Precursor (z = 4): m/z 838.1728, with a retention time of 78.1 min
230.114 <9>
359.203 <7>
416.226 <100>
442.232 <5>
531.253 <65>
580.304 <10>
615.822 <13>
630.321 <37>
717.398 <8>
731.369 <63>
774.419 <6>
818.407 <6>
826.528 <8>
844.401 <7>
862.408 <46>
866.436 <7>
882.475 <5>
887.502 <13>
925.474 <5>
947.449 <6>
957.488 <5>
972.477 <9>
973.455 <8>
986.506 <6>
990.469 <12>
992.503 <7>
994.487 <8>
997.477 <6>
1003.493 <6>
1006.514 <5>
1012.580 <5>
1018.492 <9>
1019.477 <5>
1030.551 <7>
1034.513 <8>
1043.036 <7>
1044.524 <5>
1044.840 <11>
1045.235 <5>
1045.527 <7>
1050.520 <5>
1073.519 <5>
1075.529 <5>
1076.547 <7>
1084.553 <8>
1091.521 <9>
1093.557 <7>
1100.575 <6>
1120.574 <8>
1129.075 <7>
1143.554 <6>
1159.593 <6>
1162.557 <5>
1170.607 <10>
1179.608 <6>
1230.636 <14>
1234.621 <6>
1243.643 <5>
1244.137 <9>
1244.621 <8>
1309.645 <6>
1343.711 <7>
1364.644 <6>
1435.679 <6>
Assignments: y3 = 359.20; y4 = 416.23; y5 = 531.25; y6 = 630.32; y7 = 731.37; y8 = 862.41; y9 = 990.47; y10 = 1091.52; y11 = 1162.56; y13 = 1364.64; y14 = 1435.68; b4 = 442.23; b6 = 717.40; b7 = 774.42; b8 = 887.50; b23++ = 1244.62; y8-H2O = 844.40; y9-NH3 = 973.46; y10-H2O = 1073.52; internal-TQ = 230.11
Putative peptide: VLNDKFGIEEALM[+15.9949]TTVHATTATQMTVDGPSR (good)
Mods: oxidation on M13
Monoisotopic mass: 3348.6330 Da
Bonds covered: 15 of 30
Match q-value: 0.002
Order not shown by the fragments: V1-D4, K5-F6, E9-H17, P29-R31

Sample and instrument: The analysed material came from Maribacter sp. MAR_2009_72. The protein sample was treated with trypsin for digestion. Fragmentation: HCD; instrument: Q Exactive HF.